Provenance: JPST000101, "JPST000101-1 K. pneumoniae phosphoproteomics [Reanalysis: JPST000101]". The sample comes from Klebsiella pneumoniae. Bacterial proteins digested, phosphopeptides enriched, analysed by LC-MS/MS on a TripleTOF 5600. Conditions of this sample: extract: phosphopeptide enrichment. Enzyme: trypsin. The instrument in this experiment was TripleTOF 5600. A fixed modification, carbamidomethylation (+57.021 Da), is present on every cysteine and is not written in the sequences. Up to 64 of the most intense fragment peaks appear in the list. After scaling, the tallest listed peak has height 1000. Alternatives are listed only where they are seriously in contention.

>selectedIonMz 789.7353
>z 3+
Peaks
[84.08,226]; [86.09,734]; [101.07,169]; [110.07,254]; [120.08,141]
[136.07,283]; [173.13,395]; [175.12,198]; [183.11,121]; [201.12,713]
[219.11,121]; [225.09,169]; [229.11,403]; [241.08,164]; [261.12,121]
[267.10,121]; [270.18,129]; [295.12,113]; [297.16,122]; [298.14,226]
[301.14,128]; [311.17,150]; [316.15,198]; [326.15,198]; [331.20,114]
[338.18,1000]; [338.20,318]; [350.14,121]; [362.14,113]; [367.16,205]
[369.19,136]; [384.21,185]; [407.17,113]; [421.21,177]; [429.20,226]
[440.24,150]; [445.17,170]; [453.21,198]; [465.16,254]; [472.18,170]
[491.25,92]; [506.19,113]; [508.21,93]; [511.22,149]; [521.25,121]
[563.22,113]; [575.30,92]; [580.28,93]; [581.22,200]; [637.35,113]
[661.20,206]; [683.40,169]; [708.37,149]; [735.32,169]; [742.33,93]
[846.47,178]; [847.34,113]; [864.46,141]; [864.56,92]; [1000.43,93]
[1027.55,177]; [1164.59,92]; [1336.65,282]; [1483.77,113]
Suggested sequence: DLLDSLINFGDHYQVLADYR (90%)
Elemental formula: C107H159N27O34; Theoretical neutral mass: 2366.1543 Da; Share of listed intensity explained: 23%; Cleavages seen: 6 of 19; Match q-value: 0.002; Precursor neutral mass: 2366.184 Da; Order not shown by the fragments: D1-F9, G10-D11, H12-Y13, Q14-A17
Peaks accounted for: L/I immonium (86.09) | F immonium (120.08) | y(1) (175.12) | y(2) (338.18) | int(ADY) (350.14) | y(3) (453.21) | y(7) (864.46) | y(9) (1164.59) | y(11) (1336.65)